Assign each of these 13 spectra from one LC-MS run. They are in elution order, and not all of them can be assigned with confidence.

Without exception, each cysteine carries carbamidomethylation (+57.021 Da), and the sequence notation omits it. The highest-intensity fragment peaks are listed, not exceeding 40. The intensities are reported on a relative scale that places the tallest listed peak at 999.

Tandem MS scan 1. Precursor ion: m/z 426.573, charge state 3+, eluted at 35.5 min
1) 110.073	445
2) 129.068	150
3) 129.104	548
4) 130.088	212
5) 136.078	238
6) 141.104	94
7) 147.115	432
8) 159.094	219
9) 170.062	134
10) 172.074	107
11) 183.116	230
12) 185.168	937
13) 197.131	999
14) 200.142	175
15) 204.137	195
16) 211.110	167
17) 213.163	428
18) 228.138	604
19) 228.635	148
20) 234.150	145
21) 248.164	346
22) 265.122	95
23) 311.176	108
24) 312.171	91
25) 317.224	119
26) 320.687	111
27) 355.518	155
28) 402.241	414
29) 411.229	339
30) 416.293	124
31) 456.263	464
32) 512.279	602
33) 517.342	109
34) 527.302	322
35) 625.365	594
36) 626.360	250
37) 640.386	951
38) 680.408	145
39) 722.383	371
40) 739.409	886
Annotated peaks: y1 = 147.115, y2 = 204.137, y3 = 317.224, y5^2 = 320.687, y9^3 = 355.518, b2 = 213.163, y1-18 = 129.104, y1-17 = 130.088, y5-17^2 = 312.171, a2 = 185.168, imm H = 110.073, imm W = 159.094
Best candidate: IVHTADWHLGK picked at isotope +1 - 99%
Species: Brochothrix thermosphacta; Precursor neutral mass: 1276.697 Da (M+1 peak); Stretches of unproven order: I1-V2, H3-D6, W7-H8

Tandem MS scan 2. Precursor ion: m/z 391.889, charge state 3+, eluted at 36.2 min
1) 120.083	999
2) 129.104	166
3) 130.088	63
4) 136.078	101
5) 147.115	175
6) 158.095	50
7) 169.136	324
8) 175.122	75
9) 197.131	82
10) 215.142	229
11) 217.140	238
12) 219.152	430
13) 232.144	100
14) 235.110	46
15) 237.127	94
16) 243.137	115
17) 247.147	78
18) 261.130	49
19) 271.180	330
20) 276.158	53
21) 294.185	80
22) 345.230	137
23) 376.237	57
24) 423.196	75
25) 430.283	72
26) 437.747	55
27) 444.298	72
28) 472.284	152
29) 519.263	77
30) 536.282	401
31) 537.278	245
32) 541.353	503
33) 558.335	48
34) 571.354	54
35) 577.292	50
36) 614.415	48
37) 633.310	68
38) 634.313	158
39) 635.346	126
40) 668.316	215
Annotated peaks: y1 = 147.115, y2 = 276.158, y5 = 633.310, y7^2 = 437.747, y1-17 = 130.088
Best candidate: GEIKIEEVEK - 35% / NALVSIEDRR picked at isotope +1 - 25% / something else - 40%
More than one sequence is compatible with the scan.
Precursor neutral mass: 1172.645 Da

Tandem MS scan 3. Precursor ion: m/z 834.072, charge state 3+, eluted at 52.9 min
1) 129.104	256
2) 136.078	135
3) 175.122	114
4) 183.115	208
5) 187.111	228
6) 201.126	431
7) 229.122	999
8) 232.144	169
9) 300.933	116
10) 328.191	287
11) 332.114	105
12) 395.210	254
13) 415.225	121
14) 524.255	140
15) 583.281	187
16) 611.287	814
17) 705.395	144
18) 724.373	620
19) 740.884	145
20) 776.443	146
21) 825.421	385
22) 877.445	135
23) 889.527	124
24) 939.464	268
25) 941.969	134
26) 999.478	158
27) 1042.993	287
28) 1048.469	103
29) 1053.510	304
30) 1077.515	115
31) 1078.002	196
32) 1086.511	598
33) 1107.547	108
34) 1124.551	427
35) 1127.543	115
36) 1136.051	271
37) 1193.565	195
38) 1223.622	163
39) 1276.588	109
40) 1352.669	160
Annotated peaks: y1 = 175.122, y2 = 232.144, y3 = 395.210, y4 = 524.255, y5 = 611.287, y6 = 724.373, y7 = 825.421, y8 = 939.464, y9 = 1053.510, y10 = 1124.551, y11 = 1223.622, y12 = 1352.669, y13^2 = 740.884, y15^2 = 877.445, y16^2 = 941.969, y17^2 = 999.478, y18^2 = 1042.993, y19^2 = 1086.511, y20^2 = 1136.051, y21^2 = 1193.565, b2 = 229.122, b3 = 328.191, b4 = 415.225, b11 = 1276.588, y19-18^2 = 1077.515, y19-17^2 = 1078.002, y20-17^2 = 1127.543, a2 = 201.126, int(VS) = 187.111, int(SDE) = 332.114, imm Y = 136.078
Best candidate: LDVSSDESWKEVANNTLSEYGR picked at isotope +1 - 99%
Species: Brochothrix thermosphacta; Precursor neutral mass: 2499.194 Da (M+1 peak); Stretches of unproven order: S8-W9

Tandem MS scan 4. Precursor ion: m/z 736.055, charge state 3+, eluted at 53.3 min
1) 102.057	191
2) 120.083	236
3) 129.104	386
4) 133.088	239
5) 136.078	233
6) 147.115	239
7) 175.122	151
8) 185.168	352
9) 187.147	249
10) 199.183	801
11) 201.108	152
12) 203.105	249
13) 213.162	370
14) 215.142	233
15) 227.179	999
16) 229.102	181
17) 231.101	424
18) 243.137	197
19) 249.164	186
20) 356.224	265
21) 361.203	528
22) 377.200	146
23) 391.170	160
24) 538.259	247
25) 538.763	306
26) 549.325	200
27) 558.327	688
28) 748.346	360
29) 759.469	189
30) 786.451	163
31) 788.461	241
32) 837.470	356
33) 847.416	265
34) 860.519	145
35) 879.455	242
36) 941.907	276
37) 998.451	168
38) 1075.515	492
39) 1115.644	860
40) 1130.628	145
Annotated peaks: y1 = 175.122, y2 = 361.203, y6 = 748.346, y7 = 847.416, y9 = 1075.515, y9^2 = 538.259, b10 = 1130.628, imm E = 102.057, y9^2 M+1 = 538.763
Best candidate: LKEGM[Oxidation]VITIEPMVNTGDWR picked at isotope +1 - 85% / something else - 15%
Species: Brochothrix thermosphacta; Precursor neutral mass: 2205.143 Da (M+1 peak); Stretches of unproven order: L1-E10, P11-M12, N14-D17

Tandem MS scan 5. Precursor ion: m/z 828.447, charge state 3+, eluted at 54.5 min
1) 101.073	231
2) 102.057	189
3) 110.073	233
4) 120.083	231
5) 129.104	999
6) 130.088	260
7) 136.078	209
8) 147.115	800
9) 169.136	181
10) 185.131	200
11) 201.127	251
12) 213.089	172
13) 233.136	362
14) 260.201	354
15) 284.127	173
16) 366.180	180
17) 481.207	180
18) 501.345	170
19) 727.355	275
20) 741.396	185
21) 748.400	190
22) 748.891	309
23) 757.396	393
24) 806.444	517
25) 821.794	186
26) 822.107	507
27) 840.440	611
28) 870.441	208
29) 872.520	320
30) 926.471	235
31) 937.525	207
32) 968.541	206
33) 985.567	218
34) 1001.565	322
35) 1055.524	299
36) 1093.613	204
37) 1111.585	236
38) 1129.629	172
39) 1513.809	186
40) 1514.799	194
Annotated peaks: y1 = 147.115, y2 = 260.201, y4 = 501.345, y7 = 872.520, y8 = 1001.565, y9 = 1129.629, y13 = 1513.809, y13^2 = 757.396, b6 = 727.355, b7 = 840.440, b8 = 968.541, b16^2 = 926.471, y1-18 = 129.104, y1-17 = 130.088, y13-18^2 = 748.400, y13-17^2 = 748.891, a2 = 233.136, precursor-64^3 = 806.444, precursor-17^3 = 822.107, int(PD) = 213.089, int(PDA) = 284.127, int(IDH) = 366.180, imm Q = 101.073, imm E = 102.057, imm H = 110.073
Best candidate: M[Oxidation]IDHTLLKPDATQEEIEQLIK picked at isotope +2 - 95%
Species: Brochothrix thermosphacta; Precursor neutral mass: 2482.319 Da (M+2 peak); Stretches of unproven order: M1-L6, P9-T12, E15-I16, Q18-L19

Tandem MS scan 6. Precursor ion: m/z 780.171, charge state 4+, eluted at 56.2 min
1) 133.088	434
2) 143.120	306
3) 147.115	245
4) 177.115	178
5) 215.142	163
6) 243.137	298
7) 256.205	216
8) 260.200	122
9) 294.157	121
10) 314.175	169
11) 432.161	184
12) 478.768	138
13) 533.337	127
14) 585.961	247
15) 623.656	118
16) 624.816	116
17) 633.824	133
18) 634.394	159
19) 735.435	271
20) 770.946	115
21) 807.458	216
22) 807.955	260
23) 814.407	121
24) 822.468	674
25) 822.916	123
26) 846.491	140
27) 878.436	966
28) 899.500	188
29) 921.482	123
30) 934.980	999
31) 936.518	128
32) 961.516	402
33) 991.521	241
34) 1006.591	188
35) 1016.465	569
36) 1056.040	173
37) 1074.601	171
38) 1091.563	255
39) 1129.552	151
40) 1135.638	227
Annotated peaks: y1 = 147.115, y2 = 260.200, y5 = 533.337, y7 = 735.435, y8 = 822.468, y10 = 1006.591, y11 = 1135.638, b9^2 = 478.768, b15^2 = 814.407, b16^2 = 878.436, b16^3 = 585.961, b17^2 = 934.980, b17^3 = 623.656, b18^2 = 991.521, b19^2 = 1056.040, b20^2 = 1091.563, int(TL) = 215.142, int(IE) = 243.137, int(IEA) = 314.175
Best candidate: RIEAVTSQAAYAHDNQLIEALSTTATTLK picked at isotope +1 - 90%
Species: Brochothrix thermosphacta; Precursor neutral mass: 3116.655 Da (M+1 peak); Stretches of unproven order: R1-A9, A10-N15, A25-T27

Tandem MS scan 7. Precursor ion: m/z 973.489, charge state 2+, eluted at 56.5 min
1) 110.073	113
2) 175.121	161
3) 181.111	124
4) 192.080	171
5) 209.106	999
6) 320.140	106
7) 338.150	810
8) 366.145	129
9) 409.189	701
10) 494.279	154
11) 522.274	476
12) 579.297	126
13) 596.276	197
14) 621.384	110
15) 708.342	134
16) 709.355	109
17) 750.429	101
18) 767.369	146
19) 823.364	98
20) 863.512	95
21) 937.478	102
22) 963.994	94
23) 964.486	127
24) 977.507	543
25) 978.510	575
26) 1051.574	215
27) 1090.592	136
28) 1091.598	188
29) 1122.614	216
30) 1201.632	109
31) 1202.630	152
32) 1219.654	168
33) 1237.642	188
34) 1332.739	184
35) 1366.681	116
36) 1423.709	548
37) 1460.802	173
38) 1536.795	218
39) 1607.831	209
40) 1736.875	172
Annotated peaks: y1 = 175.121, y5 = 621.384, y6 = 750.429, y7 = 863.512, y9 = 1051.574, y10 = 1122.614, y11 = 1237.642, y12 = 1366.681, y13 = 1423.709, y14 = 1536.795, y15 = 1607.831, y16 = 1736.875, y17^2 = 937.478, b2 = 209.106, b3 = 338.150, b4 = 409.189, b5 = 522.274, b6 = 579.297, b7 = 708.342, b8 = 823.364, b3-18 = 320.140, a2 = 181.111, a5 = 494.279, precursor-18^2 = 963.994, precursor-17^2 = 964.486, imm H = 110.073
Best candidate: AHEALGEDAGMIEAYLVR picked at isotope +1 - 99%
Species: Brochothrix thermosphacta; Precursor neutral mass: 1944.963 Da (M+1 peak); Stretches of unproven order: G10-M11, A14-V17

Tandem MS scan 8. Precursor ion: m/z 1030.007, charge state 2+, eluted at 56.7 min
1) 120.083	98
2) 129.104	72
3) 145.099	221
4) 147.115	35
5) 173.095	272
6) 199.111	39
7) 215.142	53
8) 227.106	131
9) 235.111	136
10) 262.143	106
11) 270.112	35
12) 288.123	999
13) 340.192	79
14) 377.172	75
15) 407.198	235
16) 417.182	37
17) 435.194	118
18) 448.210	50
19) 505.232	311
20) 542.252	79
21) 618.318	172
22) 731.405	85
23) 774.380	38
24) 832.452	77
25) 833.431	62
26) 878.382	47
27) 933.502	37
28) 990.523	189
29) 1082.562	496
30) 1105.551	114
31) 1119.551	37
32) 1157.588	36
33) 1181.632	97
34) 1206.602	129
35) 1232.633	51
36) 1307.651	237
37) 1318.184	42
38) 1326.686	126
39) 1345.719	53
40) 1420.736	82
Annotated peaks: y10 = 1082.562, y11 = 1181.632, b8 = 878.382, imm F = 120.083
Best candidate: AFMDEGNLVPDEVTN[Ammonia-loss]GIVR - 35% / something else - 65%
Precursor neutral mass: 2057.999 Da

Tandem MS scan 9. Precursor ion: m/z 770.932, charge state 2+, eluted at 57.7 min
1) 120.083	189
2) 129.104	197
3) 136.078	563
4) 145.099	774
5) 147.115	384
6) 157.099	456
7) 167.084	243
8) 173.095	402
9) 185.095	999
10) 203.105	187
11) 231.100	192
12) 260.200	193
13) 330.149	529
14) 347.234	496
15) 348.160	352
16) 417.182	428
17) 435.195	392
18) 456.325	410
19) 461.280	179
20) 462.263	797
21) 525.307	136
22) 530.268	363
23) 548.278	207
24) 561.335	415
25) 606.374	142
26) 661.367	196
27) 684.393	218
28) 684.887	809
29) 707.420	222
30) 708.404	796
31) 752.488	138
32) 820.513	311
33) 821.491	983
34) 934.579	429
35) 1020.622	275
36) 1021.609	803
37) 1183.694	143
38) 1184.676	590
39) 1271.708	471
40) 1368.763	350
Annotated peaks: y1 = 147.115, y2 = 260.200, y3 = 347.234, y4 = 462.263, y5 = 561.335, y6 = 708.404, y7 = 821.491, y8 = 934.579, y9 = 1021.609, y10 = 1184.676, y11 = 1271.708, y12 = 1368.763, y12^2 = 684.887, b2 = 173.095, y1-18 = 129.104, a2 = 145.099, int(PS-28) = 157.099, int(PS-18) = 167.084, int(PS) = 185.095, int(PSY-18) = 330.149, int(PSY) = 348.160, int(PSYS) = 435.195, int(SILF) = 461.280, int(PSYSI) = 548.278, int(PSYSIL) = 661.367, imm F = 120.083, imm Y = 136.078
Best candidate: TAPSYSILFVN[Deamidated]SIK - 98%
Precursor neutral mass: 1539.849 Da; Stretches of unproven order: T1-A2

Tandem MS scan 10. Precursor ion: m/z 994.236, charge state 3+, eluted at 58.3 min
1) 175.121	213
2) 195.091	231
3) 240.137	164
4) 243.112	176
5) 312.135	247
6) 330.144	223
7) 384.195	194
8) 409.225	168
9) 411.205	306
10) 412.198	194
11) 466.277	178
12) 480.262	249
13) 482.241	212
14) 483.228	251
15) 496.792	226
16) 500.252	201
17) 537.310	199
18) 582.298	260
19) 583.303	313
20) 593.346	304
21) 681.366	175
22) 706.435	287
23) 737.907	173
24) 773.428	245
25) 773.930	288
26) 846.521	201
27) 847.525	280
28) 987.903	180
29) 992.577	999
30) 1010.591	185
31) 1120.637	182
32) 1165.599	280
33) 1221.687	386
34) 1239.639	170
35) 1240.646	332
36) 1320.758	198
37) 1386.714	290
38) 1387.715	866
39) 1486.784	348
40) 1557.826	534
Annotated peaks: y1 = 175.121, y8 = 992.577, y8^2 = 496.792, y9 = 1120.637, y10 = 1221.687, y11 = 1320.758, b2 = 195.091, b4 = 409.225, b5 = 480.262, b6 = 593.346, b7 = 706.435, b11 = 1165.599, b11^2 = 583.303, b13^2 = 681.366, b14^2 = 737.907, b15^2 = 773.428, b15^2 M+1 = 773.930
Best candidate: HGTIALIEDNTPVIALVTQPHTQLQIR picked at isotope +2 - 99%
Species: Brochothrix thermosphacta; Precursor neutral mass: 2979.686 Da (M+2 peak); Stretches of unproven order: H1-G2, T3-I4, E8-T11, P12-V13, P20-I26

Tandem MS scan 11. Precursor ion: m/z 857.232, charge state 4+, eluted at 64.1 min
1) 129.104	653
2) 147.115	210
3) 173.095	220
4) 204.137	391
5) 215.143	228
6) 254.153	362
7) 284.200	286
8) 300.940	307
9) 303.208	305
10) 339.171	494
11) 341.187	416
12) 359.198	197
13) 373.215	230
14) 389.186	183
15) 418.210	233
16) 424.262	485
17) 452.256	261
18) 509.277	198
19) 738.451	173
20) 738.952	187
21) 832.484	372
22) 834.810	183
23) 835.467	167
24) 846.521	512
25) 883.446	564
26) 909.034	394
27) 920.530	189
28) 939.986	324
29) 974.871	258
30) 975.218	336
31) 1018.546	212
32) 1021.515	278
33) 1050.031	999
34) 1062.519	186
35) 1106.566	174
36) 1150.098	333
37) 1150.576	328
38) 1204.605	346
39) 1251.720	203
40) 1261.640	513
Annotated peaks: y1 = 147.115, y8 = 846.521, y13^2 = 738.451, y16^2 = 909.034, y22^2 = 1251.720, y22^3 = 834.810, y25^3 = 920.530, y26^3 = 974.871, b3 = 284.200, b11 = 1106.566, y1-18 = 129.104, y13^2 M+1 = 738.952
Best candidate: LGIAM[Oxidation]YGLSPSMEIKPMLPYQLKPALALFSK picked at isotope +2 - 75% / LGIAMYGLSPSM[Oxidation]EIKPMLPYQLKPALALFSK picked at isotope +2 - 10%
The peaks do not settle the modification site.
Precursor neutral mass: 3424.899 Da (M+2 peak)

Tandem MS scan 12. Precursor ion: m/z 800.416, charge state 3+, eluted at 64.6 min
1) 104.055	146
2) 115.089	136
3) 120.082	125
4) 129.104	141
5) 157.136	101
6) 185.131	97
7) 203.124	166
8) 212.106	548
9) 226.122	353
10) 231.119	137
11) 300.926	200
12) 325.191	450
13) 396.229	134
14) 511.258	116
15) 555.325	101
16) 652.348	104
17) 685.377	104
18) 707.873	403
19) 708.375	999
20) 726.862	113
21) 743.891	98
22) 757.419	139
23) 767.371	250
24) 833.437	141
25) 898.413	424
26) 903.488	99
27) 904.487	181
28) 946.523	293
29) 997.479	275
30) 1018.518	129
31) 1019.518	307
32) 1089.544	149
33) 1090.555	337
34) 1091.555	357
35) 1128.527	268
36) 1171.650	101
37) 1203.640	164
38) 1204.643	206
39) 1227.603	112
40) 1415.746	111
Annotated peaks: y6 = 652.348, y7 = 767.371, y8 = 898.413, y9 = 997.479, y10 = 1128.527, y11 = 1227.603, y13^2 = 726.862, b7 = 833.437, b8 = 946.523, y1-18 = 129.104, int(PQV) = 325.191, imm M = 104.055
Best candidate: MKISELMLPQVMVMDMTATTK picked at isotope +1 - 90%
Precursor neutral mass: 2398.226 Da (M+1 peak); Stretches of unproven order: M1-M7, P9-Q10, M16-K21

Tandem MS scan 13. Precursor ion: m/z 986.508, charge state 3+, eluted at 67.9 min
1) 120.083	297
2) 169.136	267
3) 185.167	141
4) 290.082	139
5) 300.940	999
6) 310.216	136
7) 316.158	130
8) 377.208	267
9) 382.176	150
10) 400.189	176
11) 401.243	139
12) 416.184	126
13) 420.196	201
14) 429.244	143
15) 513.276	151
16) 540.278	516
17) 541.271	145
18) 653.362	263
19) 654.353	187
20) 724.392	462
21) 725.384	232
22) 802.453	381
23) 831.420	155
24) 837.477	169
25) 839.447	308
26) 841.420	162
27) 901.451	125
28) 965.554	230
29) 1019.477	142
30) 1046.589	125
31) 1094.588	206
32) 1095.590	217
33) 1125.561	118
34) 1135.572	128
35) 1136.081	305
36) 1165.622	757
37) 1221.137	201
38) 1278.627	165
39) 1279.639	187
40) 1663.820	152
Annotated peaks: y3 = 377.208, y4 = 540.278, y5 = 653.362, y6 = 724.392, y7 = 837.477, y8 = 965.554, y9 = 1094.588, y10 = 1165.622, y15^2 = 839.447, b3 = 316.158, b4 = 429.244, b8 = 901.451, b11 = 1278.627, a4 = 401.243, int(PTSN) = 400.189, imm F = 120.083, y9 M+1 = 1095.590, b11 M+1 = 1279.639
Best candidate: VTDLLNNMFETPTSNIAEQIAIYTEK picked at isotope +2 - 90%
Species: Brochothrix thermosphacta; Precursor neutral mass: 2956.502 Da (M+2 peak); Stretches of unproven order: V1-D3, L5-M8, F9-T11, P12-I16, T24-K26

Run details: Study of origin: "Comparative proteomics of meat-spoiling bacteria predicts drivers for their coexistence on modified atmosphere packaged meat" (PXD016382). Recorded for this sample: material: bacterial cells; medium: meat simulation medium; time: exponential growth phase. The protease used was trypsin. Instrument used: Q Exactive HF-X. Fragmentation used: HCD.